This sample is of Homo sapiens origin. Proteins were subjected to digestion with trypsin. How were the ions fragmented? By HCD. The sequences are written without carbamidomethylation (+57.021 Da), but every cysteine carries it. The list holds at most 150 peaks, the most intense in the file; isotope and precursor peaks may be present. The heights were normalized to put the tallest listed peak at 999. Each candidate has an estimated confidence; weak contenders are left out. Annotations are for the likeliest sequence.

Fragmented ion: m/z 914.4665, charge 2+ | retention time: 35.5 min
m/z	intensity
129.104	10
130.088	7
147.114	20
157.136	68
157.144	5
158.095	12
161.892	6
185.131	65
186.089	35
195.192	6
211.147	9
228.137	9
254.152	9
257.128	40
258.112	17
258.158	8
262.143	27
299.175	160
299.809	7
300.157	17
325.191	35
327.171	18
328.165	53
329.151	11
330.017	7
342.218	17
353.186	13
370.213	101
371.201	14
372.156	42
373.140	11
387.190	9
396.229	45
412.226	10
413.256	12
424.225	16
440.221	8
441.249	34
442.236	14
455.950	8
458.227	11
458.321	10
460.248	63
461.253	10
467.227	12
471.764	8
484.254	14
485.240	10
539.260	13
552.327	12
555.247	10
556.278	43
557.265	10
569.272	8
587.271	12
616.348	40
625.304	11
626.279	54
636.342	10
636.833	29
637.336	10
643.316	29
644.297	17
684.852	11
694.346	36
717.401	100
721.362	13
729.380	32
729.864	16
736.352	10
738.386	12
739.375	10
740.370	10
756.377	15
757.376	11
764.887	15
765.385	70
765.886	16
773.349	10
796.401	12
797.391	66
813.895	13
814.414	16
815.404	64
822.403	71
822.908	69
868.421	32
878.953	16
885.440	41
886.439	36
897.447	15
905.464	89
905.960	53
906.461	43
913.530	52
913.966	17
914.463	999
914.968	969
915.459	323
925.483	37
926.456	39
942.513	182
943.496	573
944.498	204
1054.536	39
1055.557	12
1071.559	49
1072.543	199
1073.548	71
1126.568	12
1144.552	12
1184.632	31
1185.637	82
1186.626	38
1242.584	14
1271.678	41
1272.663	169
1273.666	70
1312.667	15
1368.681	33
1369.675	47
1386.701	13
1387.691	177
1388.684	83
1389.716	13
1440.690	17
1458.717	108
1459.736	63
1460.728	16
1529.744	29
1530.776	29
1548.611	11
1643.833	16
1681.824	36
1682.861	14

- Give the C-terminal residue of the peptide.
  Lysine, K.

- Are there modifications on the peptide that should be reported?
  Yes (deamidation on Q11).

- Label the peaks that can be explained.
  - 129.10: y1-H2O
- 130.09: y1-NH3
- 147.11: y1
- 157.14: a2
- 158.10: internal-NA-CO
- 185.13: b2
- 186.09: internal-NA
- 228.14: internal-LN
- 257.13: internal-NAA
- 258.11: internal-AAD
- 258.16: internal-TR
- 262.14: y2
- 299.18: b3
- 342.22: a4
- 353.19: b4-NH3
- 370.21: b4
- 372.16: internal-NAAD
- 387.19: internal-ADSL
- 413.26: a5
- 424.23: b5-NH3
- 441.25: b5
- 442.24: y4-H2O
- 460.25: y4
- 461.25: y4 isotope
- 484.25: internal-PQ(deam)TR
- 539.26: b6-NH3
- 556.28: b6
- 616.35: y5
- 625.30: b7-H2O
- 626.28: b7-NH3
- 636.83: y11 2+
- 637.34: y11 2+ isotope
- 643.32: b7
- 684.85: b13 2+
- 694.35: y12 2+
- 717.40: y6
- 721.36: y13-NH3 2+
- 729.86: y13 2+
- 738.39: b8-H2O
- 739.38: b8-NH3
- 756.38: y14-H2O 2+
- 765.39: y14 2+
- 765.89: y14 2+ isotope
- 813.90: y15-NH3 2+
- 822.40: y15 2+
- 822.91: y15 2+ isotope
- 868.42: b9-NH3
- 878.95: y16 2+
- 885.44: b9
- 886.44: b9 isotope
- 905.46: precursor-H2O 2+
- 905.96: precursor-H2O 2+ isotope
- 906.46: precursor-H2O 2+ 2nd isotope
- 914.46: precursor 2+
- 914.97: precursor 2+ isotope
- 925.48: y8-H2O
- 926.46: y8-NH3
- 943.50: y8
- 944.50: y8 isotope
- 1054.54: y9-H2O
- 1072.54: y9
- 1073.55: y9 isotope
- 1185.64: y10
- 1272.66: y11
- 1273.67: y11 isotope
- 1368.68: b13
- 1369.68: y12-H2O
- 1387.69: y12
- 1388.68: y12 isotope
- 1440.69: y13-H2O
- 1458.72: y13
- 1529.74: y14
- 1643.83: y15
- 1681.82: b16

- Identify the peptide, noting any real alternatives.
    ALNAADSLEPQ(deam)TRPTDK 0.99

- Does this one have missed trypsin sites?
  None present.

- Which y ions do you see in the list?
  y1, y2, y4, y5, y6, y8, y9, y10, y11, y12, y13, y14, y15 and y16.

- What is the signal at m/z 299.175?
  m/z 299.175, ion b3, the first 3 residues (ALN), charge 1+.